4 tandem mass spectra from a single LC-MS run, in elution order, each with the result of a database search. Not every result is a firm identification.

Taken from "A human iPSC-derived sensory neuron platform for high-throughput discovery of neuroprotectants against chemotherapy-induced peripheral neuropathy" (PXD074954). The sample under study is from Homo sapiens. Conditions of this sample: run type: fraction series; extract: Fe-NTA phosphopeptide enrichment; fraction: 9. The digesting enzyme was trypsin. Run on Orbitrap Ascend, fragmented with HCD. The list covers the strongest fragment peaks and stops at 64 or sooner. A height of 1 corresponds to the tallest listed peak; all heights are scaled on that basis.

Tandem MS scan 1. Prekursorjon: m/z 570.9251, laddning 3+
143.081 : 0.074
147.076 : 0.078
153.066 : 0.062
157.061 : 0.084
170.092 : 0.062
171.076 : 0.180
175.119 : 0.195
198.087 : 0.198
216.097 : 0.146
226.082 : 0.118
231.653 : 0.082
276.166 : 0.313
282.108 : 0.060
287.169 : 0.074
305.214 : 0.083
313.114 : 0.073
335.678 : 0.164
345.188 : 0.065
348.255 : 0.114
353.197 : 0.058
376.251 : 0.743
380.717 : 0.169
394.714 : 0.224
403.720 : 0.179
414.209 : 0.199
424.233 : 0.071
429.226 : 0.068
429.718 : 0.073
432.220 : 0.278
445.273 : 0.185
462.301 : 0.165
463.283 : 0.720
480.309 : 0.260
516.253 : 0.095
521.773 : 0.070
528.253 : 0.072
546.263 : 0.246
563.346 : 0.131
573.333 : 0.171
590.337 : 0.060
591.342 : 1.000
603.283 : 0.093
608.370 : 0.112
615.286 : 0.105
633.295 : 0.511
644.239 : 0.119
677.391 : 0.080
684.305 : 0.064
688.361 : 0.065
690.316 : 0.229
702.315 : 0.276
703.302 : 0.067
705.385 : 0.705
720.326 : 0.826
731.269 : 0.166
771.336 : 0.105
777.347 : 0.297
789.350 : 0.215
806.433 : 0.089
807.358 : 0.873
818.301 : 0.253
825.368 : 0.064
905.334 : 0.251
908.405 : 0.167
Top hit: (+304.21)-ASQNTSSSNSS(+79.97)TR
Chance of being right: 85%
Also possible: (+304.21)-ASQNTSSSNS(+79.97)STR [5%]
Too few site-determining ions to place the modification firmly.
Explained peaks (best match):
143.081 : 0.074 <none>
147.076 : 0.078 <none>
153.066 : 0.062 <none>
157.061 : 0.084 <none>
170.092 : 0.062 <none>
171.076 : 0.180 <none>
175.119 : 0.195 <y1>
198.087 : 0.198 <int SQ-18>
216.097 : 0.146 <int SQ>
226.082 : 0.118 <none>
231.653 : 0.082 <none>
276.166 : 0.313 <y2>
282.108 : 0.060 <none>
287.169 : 0.074 <none>
305.214 : 0.083 <cleaved tag>
313.114 : 0.073 <none>
335.678 : 0.164 <none>
345.188 : 0.065 <y3-98>
348.255 : 0.114 <a1>
353.197 : 0.058 <none>
376.251 : 0.743 <b1>
380.717 : 0.169 <none>
394.714 : 0.224 <none>
403.720 : 0.179 <none>
414.209 : 0.199 <none>
424.233 : 0.071 <none>
429.226 : 0.068 <none>
429.718 : 0.073 <none>
432.220 : 0.278 <y4-98>
445.273 : 0.185 <b2-18>
462.301 : 0.165 <none>
463.283 : 0.720 <b2>
480.309 : 0.260 <none>
516.253 : 0.095 <none>
521.773 : 0.070 <none>
528.253 : 0.072 <none>
546.263 : 0.246 <y5-98>
563.346 : 0.131 <a3>
573.333 : 0.171 <b3-18>
590.337 : 0.060 <none>
591.342 : 1.000 <b3>
603.283 : 0.093 <none>
608.370 : 0.112 <none>
615.286 : 0.105 <none>
633.295 : 0.511 <y6-98>
644.239 : 0.119 <y5>
677.391 : 0.080 <a4>
684.305 : 0.064 <none>
688.361 : 0.065 <b4-17>
690.316 : 0.229 <none>
702.315 : 0.276 <none>
703.302 : 0.067 <none>
705.385 : 0.705 <b4>
720.326 : 0.826 <y7-98>
731.269 : 0.166 <y6>
771.336 : 0.105 <none>
777.347 : 0.297 <none>
789.350 : 0.215 <none>
806.433 : 0.089 <b5>
807.358 : 0.873 <y8-98>
818.301 : 0.253 <y7>
825.368 : 0.064 <none>
905.334 : 0.251 <y8>
908.405 : 0.167 <y9-98>

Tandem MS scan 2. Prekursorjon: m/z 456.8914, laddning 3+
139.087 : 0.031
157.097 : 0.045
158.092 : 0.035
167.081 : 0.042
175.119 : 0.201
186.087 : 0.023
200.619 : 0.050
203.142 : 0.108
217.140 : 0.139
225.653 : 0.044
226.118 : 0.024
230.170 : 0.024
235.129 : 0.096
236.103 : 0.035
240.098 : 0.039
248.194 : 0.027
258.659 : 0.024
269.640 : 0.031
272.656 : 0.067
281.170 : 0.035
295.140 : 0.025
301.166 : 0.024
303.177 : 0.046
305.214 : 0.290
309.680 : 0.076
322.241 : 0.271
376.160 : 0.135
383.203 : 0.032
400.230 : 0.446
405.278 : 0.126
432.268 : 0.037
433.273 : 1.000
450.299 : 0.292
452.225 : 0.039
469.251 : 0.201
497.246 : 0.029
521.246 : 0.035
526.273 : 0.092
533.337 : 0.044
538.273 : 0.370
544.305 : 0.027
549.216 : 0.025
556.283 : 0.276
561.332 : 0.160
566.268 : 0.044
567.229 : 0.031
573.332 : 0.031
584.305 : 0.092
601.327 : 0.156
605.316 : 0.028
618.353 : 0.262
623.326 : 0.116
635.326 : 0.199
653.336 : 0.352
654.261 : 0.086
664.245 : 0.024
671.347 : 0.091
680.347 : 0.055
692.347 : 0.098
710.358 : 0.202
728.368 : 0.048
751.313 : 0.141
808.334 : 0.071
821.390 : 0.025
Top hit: (+304.21)-QQGPSS(+79.97)PQR
Chance of being right: 99%
Also possible: n/a
Explained peaks:
139.087 : 0.031 <none>
157.097 : 0.045 <none>
158.092 : 0.035 <y1-17>
167.081 : 0.042 <none>
175.119 : 0.201 <y1>
186.087 : 0.023 <int QG>
200.619 : 0.050 <y3^2+>
203.142 : 0.108 <none>
217.140 : 0.139 <none>
225.653 : 0.044 <none>
226.118 : 0.024 <int PQ>
230.170 : 0.024 <none>
235.129 : 0.096 <y4-98^2+>
236.103 : 0.035 <none>
240.098 : 0.039 <none>
248.194 : 0.027 <none>
258.659 : 0.024 <none>
269.640 : 0.031 <none>
272.656 : 0.067 <none>
281.170 : 0.035 <none>
295.140 : 0.025 <none>
301.166 : 0.024 <none>
303.177 : 0.046 <y2>
305.214 : 0.290 <cleaved tag>
309.680 : 0.076 <none>
322.241 : 0.271 <none>
376.160 : 0.135 <y6^2+>
383.203 : 0.032 <y3-17>
400.230 : 0.446 <y3>
405.278 : 0.126 <a1>
432.268 : 0.037 <none>
433.273 : 1.000 <b1>
450.299 : 0.292 <none>
452.225 : 0.039 <none>
469.251 : 0.201 <y4-98>
497.246 : 0.029 <none>
521.246 : 0.035 <none>
526.273 : 0.092 <none>
533.337 : 0.044 <a2>
538.273 : 0.370 <none>
544.305 : 0.027 <b2-17>
549.216 : 0.025 <y4-18>
556.283 : 0.276 <y5-98>
561.332 : 0.160 <b2>
566.268 : 0.044 <none>
567.229 : 0.031 <y4>
573.332 : 0.031 <none>
584.305 : 0.092 <none>
601.327 : 0.156 <b3-17>
605.316 : 0.028 <none>
618.353 : 0.262 <b3>
623.326 : 0.116 <none>
635.326 : 0.199 <none>
653.336 : 0.352 <y6-98>
654.261 : 0.086 <y5>
664.245 : 0.024 <none>
671.347 : 0.091 <none>
680.347 : 0.055 <none>
692.347 : 0.098 <none>
710.358 : 0.202 <y7-98>
728.368 : 0.048 <none>
751.313 : 0.141 <y6>
808.334 : 0.071 <y7>
821.390 : 0.025 <none>

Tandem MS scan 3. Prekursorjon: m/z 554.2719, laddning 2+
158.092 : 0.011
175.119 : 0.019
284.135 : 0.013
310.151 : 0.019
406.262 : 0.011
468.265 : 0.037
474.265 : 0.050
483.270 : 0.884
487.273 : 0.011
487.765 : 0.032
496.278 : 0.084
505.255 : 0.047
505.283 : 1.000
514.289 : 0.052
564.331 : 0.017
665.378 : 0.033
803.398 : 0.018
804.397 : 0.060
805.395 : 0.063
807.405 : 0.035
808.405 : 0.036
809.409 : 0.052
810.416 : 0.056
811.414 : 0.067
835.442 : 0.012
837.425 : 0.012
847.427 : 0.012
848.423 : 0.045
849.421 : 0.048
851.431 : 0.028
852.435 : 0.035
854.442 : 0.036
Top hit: (+304.21)-TSATTS(+79.97)R
Chance of being right: 50%
Also possible: (+304.21)-TSATT(+79.97)SR [40%]
Too few site-determining ions to place the modification firmly.
Explained peaks (best match):
158.092 : 0.011 <y1-17>
175.119 : 0.019 <y1>
284.135 : 0.013 <none>
310.151 : 0.019 <none>
406.262 : 0.011 <b1>
468.265 : 0.037 <none>
474.265 : 0.050 <none>
483.270 : 0.884 <none>
487.273 : 0.011 <none>
487.765 : 0.032 <none>
496.278 : 0.084 <none>
505.255 : 0.047 <none>
505.283 : 1.000 <parent-98^2+>
514.289 : 0.052 <none>
564.331 : 0.017 <b3>
665.378 : 0.033 <b4>
803.398 : 0.018 <none>
804.397 : 0.060 <none>
805.395 : 0.063 <none>
807.405 : 0.035 <none>
808.405 : 0.036 <none>
809.409 : 0.052 <none>
810.416 : 0.056 <none>
811.414 : 0.067 <none>
835.442 : 0.012 <b6-98>
837.425 : 0.012 <none>
847.427 : 0.012 <none>
848.423 : 0.045 <none>
849.421 : 0.048 <none>
851.431 : 0.028 <none>
852.435 : 0.035 <none>
854.442 : 0.036 <none>

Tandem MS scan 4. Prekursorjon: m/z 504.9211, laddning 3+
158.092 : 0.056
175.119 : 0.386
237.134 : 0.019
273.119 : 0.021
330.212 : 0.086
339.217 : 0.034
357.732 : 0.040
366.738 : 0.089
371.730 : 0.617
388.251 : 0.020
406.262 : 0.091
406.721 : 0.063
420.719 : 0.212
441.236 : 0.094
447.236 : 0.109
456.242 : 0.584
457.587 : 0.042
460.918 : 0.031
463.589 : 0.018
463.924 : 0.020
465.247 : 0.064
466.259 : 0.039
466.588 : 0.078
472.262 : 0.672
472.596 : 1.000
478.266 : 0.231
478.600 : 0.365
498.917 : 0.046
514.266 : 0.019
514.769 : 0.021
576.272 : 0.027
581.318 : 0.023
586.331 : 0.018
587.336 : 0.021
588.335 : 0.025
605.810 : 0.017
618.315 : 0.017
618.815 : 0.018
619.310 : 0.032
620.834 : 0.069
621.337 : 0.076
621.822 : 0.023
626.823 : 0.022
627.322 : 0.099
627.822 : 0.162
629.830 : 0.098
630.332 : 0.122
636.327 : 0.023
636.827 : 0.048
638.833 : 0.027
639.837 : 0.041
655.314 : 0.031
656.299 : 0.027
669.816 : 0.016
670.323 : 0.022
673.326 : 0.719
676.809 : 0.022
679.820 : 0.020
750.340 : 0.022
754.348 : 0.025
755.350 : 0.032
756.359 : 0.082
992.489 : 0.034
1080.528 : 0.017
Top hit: (+304.21)-TPRT(+79.97)PASQDR
Chance of being right: 99%
Also possible: n/a
Explained peaks:
158.092 : 0.056 <y1-17>
175.119 : 0.386 <y1>
237.134 : 0.019 <none>
273.119 : 0.021 <y2-17>
330.212 : 0.086 <b3^2+>
339.217 : 0.034 <none>
357.732 : 0.040 <none>
366.738 : 0.089 <none>
371.730 : 0.617 <b4-98^2+>
388.251 : 0.020 <none>
406.262 : 0.091 <b1>
406.721 : 0.063 <none>
420.719 : 0.212 <b4^2+>
441.236 : 0.094 <none>
447.236 : 0.109 <none>
456.242 : 0.584 <none>
457.587 : 0.042 <none>
460.918 : 0.031 <none>
463.589 : 0.018 <none>
463.924 : 0.020 <none>
465.247 : 0.064 <none>
466.259 : 0.039 <none>
466.588 : 0.078 <none>
472.262 : 0.672 <parent-98^3+>
472.596 : 1.000 <parent-98^3+ M+1>
478.266 : 0.231 <none>
478.600 : 0.365 <none>
498.917 : 0.046 <parent-18^3+>
514.266 : 0.019 <none>
514.769 : 0.021 <none>
576.272 : 0.027 <y5>
581.318 : 0.023 <none>
586.331 : 0.018 <none>
587.336 : 0.021 <none>
588.335 : 0.025 <none>
605.810 : 0.017 <none>
618.315 : 0.017 <none>
618.815 : 0.018 <none>
619.310 : 0.032 <none>
620.834 : 0.069 <b9-98^2+>
621.337 : 0.076 <b9-98^2+ M+1>
621.822 : 0.023 <none>
626.823 : 0.022 <none>
627.322 : 0.099 <none>
627.822 : 0.162 <none>
629.830 : 0.098 <none>
630.332 : 0.122 <none>
636.327 : 0.023 <none>
636.827 : 0.048 <none>
638.833 : 0.027 <none>
639.837 : 0.041 <none>
655.314 : 0.031 <y6-18>
656.299 : 0.027 <y6-17>
669.816 : 0.016 <b9^2+>
670.323 : 0.022 <b9^2+ M+1>
673.326 : 0.719 <y6>
676.809 : 0.022 <none>
679.820 : 0.020 <none>
750.340 : 0.022 <none>
754.348 : 0.025 <none>
755.350 : 0.032 <none>
756.359 : 0.082 <y7-98>
992.489 : 0.034 <none>
1080.528 : 0.017 <none>